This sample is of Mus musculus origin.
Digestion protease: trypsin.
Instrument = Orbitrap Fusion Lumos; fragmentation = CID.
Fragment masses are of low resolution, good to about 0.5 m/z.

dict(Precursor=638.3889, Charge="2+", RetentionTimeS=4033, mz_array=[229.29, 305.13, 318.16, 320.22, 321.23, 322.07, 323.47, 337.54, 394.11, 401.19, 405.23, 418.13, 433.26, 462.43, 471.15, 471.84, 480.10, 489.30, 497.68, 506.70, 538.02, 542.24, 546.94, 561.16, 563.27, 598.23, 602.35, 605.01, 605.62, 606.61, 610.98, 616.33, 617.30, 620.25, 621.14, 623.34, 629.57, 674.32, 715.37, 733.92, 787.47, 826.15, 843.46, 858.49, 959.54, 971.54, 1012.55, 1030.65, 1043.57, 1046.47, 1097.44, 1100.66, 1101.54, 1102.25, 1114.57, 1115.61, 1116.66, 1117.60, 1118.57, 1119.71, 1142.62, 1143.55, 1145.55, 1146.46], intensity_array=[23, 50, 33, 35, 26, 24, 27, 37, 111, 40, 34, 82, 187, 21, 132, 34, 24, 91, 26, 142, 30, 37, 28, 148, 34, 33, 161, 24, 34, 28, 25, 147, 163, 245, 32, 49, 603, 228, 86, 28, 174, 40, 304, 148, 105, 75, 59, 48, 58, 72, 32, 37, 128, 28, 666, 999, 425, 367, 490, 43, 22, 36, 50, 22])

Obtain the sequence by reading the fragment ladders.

Precursor (2+) at m/z 638.3889: neutral mass 1274.763 Da.

The y ions, taken from the C-terminus, build up from water plus a proton (19.018):
y ion 418.13: +399.11 = an unread stretch
y ion 489.30: +71.17 = A
y ion 602.35: +113.05 = L/I
y ion 715.37: +113.02 = L/I
y ion 843.46: +128.09 = Q
What remains between the final y ion and the whole peptide (MH+)? 432.31 = Q with the terminal +304.21

b series (read from the N-terminus; start 1.007, a proton):
b1 433.26: +432.25 = Q with the terminal +304.21
b2 561.16: +127.90 = Q
b3 674.32: +113.16 = L/I
b4 787.47: +113.15 = L/I
b5 858.49: +71.02 = A
b6 959.54: +101.05 = T
b7 1030.65: +71.11 = A
b8 1101.54: +70.89 = A
Last b ion to whole peptide (MH+, less water): 156.22 = R

[TMTpro]-QQLLATAAR matches; calculated mass 1274.763 Da. The ladders do not distinguish L from I.

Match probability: 0.99
Peaks accounted for: y4-NH3 (401.19); a1 (405.23); y4 (418.13); b1 (433.26); y5-H2O (471.15); y5 (489.30); b2 (561.16); y6 (602.35); p-H2O^2+ (629.57); b3 (674.32); y7 (715.37); b4 (787.47); y8 (843.46); b5 (858.49); b6 (959.54); b7-H2O (1012.55); b7 (1030.65); b8 (1101.54)